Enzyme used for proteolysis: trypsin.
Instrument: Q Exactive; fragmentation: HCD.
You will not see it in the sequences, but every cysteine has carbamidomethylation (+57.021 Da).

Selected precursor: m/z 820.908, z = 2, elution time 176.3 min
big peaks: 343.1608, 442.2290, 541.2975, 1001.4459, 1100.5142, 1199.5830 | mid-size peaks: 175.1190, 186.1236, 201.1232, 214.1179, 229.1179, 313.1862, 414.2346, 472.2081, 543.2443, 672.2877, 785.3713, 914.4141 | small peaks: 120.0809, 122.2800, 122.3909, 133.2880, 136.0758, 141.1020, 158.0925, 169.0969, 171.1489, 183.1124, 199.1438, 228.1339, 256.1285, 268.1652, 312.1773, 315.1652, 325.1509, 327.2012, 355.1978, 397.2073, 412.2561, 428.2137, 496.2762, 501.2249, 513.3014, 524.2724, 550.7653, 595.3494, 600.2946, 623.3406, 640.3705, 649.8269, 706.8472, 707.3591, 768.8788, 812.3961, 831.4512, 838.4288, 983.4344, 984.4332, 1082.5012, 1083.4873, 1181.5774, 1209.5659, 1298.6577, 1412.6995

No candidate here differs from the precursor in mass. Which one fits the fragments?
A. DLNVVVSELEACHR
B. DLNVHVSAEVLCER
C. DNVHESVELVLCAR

A

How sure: 0.99
Fragment ions:
| m/z | ion |
|---|---|
| 175.1190 | y1 +R |
| 312.1773 | y2 +H |
| 472.2081 | y3 +C |
| 543.2443 | y4 +A |
| 672.2877 | y5 +E |
| 785.3713 | y6 +L |
| 914.4141 | y7 +E |
| 1001.4459 | y8 +S |
| 501.2249 | y8++ |
| 1100.5142 | y9 +V |
| 550.7653 | y9++ |
| 1199.5830 | y10 +V |
| 600.2946 | y10++ |
| 1298.6577 | y11 +V |
| 649.8269 | y11++ |
| 1412.6995 | y12 +N |
| 706.8472 | y12++ |
| 229.1179 | b2 +DL |
| 343.1608 | b3 +N |
| 442.2290 | b4 +V |
| 541.2975 | b5 +V |
| 640.3705 | b6 +V |
| 158.0925 | y1-NH3 |
| 983.4344 | y8-H2O |
| 1082.5012 | y9-H2O |
| 1083.4873 | y9-NH3 |
| 1181.5774 | y10-H2O |
| 325.1509 | b3-H2O |
| 524.2724 | b5-NH3 |
| 623.3406 | b6-NH3 |
| 838.4288 | b8-H2O |
| 201.1232 | a2 |
| 315.1652 | a3 |
| 414.2346 | a4 |
| 513.3014 | a5 |
| 812.3961 | prec-NH3++ |
| 171.1489 | VV-CO internal |
| 186.1236 | NV-CO internal |
| 199.1438 | VV internal |
| 214.1179 | NV internal |
| 228.1339 | LN internal |
| 313.1862 | NVV internal |
| 327.2012 | LNV internal |
| 412.2561 | NVVV internal |
| 984.4332 | y8-H2O isotope |